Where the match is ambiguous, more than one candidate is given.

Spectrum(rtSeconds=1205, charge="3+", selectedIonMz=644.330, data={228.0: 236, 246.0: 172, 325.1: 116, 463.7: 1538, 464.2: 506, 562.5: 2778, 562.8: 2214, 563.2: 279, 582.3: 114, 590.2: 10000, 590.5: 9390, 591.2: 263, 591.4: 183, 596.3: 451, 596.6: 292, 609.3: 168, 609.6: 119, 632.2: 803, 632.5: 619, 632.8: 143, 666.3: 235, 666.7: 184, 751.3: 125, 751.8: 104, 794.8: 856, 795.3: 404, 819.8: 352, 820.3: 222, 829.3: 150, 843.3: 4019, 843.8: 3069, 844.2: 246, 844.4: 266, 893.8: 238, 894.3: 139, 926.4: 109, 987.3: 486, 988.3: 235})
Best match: SGTPSGILYEPPAEKEQK
ID confidence: fairly confident
Elemental formula: C85H135N21O30
Theoretical neutral mass: 1929.9684 Da
Explained intensity: 47%
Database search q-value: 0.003
Neutral mass: 1929.968 Da
Interpreted peaks:
  228.0 b3-H2O
  463.7 y8^2
  562.5 y15^3
  590.5 y16-H2O^3
  596.6 y16^3
  666.3 y11^2
  794.8 y14^2
  843.3 y15^2
  893.8 y16^2

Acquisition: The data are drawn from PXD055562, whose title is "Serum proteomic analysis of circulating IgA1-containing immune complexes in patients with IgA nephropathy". The sample derives from Homo sapiens. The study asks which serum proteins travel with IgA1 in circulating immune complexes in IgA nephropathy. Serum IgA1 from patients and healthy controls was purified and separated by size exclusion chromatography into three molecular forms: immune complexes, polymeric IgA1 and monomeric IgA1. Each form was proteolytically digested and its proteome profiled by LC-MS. The sample was digested using trypsin. Instrument used: LTQ Orbitrap Velos. Fragmentation used: CID. Expect fragment mass errors of up to 0.5 m/z.